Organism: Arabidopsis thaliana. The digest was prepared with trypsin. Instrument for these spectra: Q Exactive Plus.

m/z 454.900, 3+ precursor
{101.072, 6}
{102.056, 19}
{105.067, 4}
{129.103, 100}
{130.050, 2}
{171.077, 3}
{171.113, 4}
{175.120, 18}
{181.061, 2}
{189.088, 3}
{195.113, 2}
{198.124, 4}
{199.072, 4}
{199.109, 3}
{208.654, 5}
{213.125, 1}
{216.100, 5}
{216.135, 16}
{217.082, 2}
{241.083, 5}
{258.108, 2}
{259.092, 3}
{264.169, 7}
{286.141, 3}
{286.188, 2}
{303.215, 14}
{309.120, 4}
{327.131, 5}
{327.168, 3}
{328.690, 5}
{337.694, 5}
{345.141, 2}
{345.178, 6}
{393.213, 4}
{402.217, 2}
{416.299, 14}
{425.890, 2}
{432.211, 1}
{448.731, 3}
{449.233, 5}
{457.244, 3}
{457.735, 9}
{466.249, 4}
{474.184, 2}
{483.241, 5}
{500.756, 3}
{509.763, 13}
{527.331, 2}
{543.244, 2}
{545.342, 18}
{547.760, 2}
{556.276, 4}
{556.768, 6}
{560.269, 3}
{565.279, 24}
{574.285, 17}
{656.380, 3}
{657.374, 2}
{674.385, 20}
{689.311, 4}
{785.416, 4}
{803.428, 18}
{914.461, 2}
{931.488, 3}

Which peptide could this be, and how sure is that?
1. SKESQEEEIKR, probability 0.99

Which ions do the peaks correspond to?
565.279 (y9-H2O(2+)); 674.385 (y5); 102.056 (E immonium); 545.342 (y4); 803.428 (y6); 175.120 (y1); 574.285 (y9(2+)); 216.135 (b2); 416.299 (y3); 303.215 (y2); 509.763 (y8(2+)); 457.735 (y7-NH3(2+)); 264.169 (y4-H2O(2+)); 101.072 (Q immonium); 345.178 (b3); 328.690 (y5-H2O(2+)); 208.654 (y3(2+)); 241.083 (internal EE-H2O); 327.131 (internal ESQ-H2O); 216.100 (internal SQ); 337.694 (y5(2+)); 689.311 (b6); 785.416 (y6-H2O); 198.124 (b2-H2O); 199.072 (internal ES-H2O); 466.249 (y7(2+)); 393.213 (y6-H2O(2+)); 457.244 (y7-H2O(2+)); 931.488 (y7); 189.088 (internal ES-CO); 560.269 (b5); 327.168 (b3-H2O); 199.109 (b2-NH3); 656.380 (y5-H2O); 500.756 (y8-H2O(2+)); 259.092 (internal EE); 527.331 (y4-H2O); 402.217 (y6(2+)); 217.082 (internal ES); 345.141 (internal ESQ); 914.461 (y7-NH3); 543.244 (b5-NH3); 474.184 (internal ESQE); 425.890 (y10(3+)); 258.108 (internal QE); 286.188 (y2-NH3); 432.211 (b4)